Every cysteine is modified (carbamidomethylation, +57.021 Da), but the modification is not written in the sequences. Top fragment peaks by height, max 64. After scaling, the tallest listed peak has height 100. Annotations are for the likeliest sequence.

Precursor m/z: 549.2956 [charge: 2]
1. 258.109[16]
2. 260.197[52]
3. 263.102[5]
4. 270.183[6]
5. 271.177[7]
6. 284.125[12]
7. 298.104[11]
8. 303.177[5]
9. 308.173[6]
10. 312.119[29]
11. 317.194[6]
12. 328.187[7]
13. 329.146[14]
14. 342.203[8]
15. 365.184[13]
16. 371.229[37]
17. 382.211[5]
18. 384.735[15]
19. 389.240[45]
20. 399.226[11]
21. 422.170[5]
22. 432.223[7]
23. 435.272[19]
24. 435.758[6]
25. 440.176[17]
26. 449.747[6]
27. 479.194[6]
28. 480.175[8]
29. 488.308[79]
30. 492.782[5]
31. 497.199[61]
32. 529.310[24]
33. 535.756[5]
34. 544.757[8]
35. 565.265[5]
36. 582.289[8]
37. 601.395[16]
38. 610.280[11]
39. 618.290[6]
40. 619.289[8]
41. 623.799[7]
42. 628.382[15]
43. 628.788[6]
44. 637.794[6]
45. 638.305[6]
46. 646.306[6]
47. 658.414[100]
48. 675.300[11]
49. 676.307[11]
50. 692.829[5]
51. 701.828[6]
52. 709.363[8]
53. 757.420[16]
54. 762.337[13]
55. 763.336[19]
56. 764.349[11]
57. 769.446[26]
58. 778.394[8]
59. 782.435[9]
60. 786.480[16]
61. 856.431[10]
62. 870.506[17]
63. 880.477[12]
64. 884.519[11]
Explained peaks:
mz,ion
260.20,y(2) +LK
389.24,y(3) +E
488.31,y(4) +V
601.40,y(5) +I
658.41,y(6) +G
786.48,y(7) +Q
312.12,b(3) +(pyro)-QAE
440.18,b(4) +Q
497.20,b(5) +G
610.28,b(6) +I
371.23,y(3)-18
769.45,y(7)-17
384.74,y(7)-18^2
449.75,y(8)-17^2
422.17,b(4)-18
479.19,b(5)-18
480.18,b(5)-17
284.13,a(3)
582.29,a(6)
258.11,internal-EQ
270.18,internal-GIV
329.15,internal-AEQ
342.20,internal-IVE
399.23,internal-GIVE
Proposed peptide: (pyro)-QAEQGIVELK, probability 0.99
Modifications: cyclisation to pyroglutamate on the N-terminus; Backbone bonds with an ion: 6 of 9; Neutral mass: 1096.577 Da

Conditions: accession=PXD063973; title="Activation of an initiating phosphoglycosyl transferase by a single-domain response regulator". The sample was obtained from Myxococcus xanthus DK 1622. The sample: strain: DK1622 background; material: cells. The peptides result from digestion with trypsin. Measured on Orbitrap Exploris 480 (HCD).